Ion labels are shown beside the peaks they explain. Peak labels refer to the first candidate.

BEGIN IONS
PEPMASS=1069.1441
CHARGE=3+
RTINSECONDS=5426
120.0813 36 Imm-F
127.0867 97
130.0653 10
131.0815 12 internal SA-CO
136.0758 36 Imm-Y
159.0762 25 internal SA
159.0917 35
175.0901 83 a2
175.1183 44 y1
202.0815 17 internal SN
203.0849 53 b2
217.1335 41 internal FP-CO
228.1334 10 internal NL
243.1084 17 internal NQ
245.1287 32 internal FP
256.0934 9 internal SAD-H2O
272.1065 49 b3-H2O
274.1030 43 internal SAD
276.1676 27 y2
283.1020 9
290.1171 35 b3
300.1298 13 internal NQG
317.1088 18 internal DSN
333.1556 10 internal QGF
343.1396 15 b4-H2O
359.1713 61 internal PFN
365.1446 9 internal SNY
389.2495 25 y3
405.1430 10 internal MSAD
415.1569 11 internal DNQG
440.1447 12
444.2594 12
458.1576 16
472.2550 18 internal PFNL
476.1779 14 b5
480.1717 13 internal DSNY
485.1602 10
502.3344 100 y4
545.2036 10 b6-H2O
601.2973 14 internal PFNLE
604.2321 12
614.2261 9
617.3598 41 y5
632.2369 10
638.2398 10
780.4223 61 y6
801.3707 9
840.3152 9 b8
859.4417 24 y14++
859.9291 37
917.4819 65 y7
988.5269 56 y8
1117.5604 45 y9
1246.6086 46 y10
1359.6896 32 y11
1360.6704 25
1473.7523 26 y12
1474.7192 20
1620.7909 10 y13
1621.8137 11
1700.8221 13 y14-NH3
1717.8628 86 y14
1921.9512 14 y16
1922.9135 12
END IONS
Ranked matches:
  AMSADSNYSDNQGFPFNLEEAHYDLLTR (99%)
Molecular formula: C139H201N37O49S
Monoisotopic mass: 3204.4095 Da
Precursor mass error: +0.3 ppm
Share of listed intensity explained: 80%
Backbone bonds with an ion: 19 of 27
Protein match: Nephrocystin 3-like N-terminal domain-containing protein (KXV57_000471, A0A9P8N8D5)
Protein positions: 569-596
Order not fixed by the main ion series: A1-M2, A4-D5, S6-Y8, S9-Q12, G13-F14

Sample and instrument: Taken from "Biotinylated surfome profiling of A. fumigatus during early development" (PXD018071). The sample originates from Aspergillus fumigatus CEA10. Sample conditions: strain: CEA10; extract: SDS buffer extract. Proteolytic enzyme: trypsin. Source instrument: Q Exactive HF.